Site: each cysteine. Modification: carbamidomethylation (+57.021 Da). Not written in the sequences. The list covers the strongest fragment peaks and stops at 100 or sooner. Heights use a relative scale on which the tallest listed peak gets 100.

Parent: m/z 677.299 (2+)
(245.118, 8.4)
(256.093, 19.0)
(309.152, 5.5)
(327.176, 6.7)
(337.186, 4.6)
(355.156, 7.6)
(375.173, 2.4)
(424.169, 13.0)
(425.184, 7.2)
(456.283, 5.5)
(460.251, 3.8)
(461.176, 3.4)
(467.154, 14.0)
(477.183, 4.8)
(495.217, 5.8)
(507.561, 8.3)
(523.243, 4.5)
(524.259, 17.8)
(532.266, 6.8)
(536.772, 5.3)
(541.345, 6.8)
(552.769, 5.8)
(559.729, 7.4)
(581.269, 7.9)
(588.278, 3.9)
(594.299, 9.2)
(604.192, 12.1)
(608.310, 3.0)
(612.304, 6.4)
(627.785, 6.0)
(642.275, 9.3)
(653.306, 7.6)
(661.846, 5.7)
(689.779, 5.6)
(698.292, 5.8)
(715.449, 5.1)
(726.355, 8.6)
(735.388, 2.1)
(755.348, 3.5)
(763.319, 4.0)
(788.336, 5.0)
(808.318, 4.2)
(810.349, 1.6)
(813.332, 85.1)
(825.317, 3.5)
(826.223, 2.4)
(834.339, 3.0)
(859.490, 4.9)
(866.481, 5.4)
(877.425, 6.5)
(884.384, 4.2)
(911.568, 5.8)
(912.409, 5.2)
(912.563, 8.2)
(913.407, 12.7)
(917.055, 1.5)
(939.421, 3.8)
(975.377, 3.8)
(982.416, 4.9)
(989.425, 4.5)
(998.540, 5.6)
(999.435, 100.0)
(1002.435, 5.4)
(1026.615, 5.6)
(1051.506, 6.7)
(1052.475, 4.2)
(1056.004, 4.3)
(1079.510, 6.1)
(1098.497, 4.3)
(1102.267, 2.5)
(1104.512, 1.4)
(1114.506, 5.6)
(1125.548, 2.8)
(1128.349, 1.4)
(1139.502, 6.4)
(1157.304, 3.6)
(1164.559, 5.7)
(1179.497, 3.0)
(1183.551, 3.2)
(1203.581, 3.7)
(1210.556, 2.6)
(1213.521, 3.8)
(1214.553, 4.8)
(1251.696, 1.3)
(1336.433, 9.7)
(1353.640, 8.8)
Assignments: b3 = 256.093 | b4 = 355.156 | b6-H2O = 523.243 | y3 = 524.259 | y4 = 653.306 | y5 = 813.332 | y6 = 912.409 | y7-NH3 = 982.416 | y7 = 999.435 | y8 = 1098.497 | b10 = 1179.497 | y9 = 1213.521
Peptide call: [+26.0157]-GGDVSVCEWYR, 85%
Modified residues: an acetaldehyde adduct on the N-terminus | Theoretical neutral mass: 1352.5819 Da | Matched intensity: 39% | Source protein: Cytochrome c oxidase subunit 6B1 (Cox6b1, P56391) | Protein's organism: Mus musculus | Observed mass: 1352.583 Da | Stretches of unproven order: G1-G2, W9-Y10

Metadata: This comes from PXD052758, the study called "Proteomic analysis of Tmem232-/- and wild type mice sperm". organism=Mus musculus. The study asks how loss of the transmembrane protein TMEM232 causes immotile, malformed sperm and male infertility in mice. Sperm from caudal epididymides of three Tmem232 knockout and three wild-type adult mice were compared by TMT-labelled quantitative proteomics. Sample conditions: material: sperm from caudal epididymis; time: 8 weeks old; multiplexed genotypes: Tmem232 knockout and wild type. Digest: trypsin. MS/MS acquired on timsTOF Pro. Multiply charged fragments may be listed at their singly charged m/z, since the data were charge-deconvoluted.